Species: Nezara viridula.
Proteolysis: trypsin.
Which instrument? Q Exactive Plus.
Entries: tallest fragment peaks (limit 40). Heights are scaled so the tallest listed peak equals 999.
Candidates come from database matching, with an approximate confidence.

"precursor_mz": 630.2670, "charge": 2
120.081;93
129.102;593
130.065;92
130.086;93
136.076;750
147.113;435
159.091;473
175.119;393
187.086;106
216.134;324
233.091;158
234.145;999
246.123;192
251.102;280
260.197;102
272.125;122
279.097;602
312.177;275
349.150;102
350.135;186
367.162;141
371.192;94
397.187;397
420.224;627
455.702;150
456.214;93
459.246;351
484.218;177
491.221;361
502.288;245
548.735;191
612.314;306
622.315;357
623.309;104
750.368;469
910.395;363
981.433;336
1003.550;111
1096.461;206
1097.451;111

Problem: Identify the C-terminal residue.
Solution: R (arginine).

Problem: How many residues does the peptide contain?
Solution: It contains 9 residues.

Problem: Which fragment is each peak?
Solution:
* 175.119 = y1 +R
* 312.177 = y2 +H
* 459.246 = y3 +F
* 622.315 = y4 +Y
* 750.368 = y5 +Q
* 910.395 = y6 +C(+57.02)
* 455.702 = y6²⁺
* 981.433 = y7 +A
* 491.221 = y7²⁺
* 1096.461 = y8 +D
* 548.735 = y8²⁺
* 279.097 = b2 +YD
* 350.135 = b3 +A
* 251.102 = a2
* 120.081 = imm. F
* 136.076 = imm. Y

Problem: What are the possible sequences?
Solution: YDAC(+57.02)QYFHR, confident, 99%

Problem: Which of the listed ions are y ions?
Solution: y1, y2, y3, y4, y5, y6, y7 and y8.

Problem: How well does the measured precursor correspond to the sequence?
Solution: By calculation the m/z is 630.2667, which means an error of +0.4 ppm.

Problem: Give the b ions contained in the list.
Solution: b2 and b3.

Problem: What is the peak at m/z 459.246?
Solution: The peak at m/z 459.246 is the ion y3, which here means the last 3 residues (FHR), charge 1+.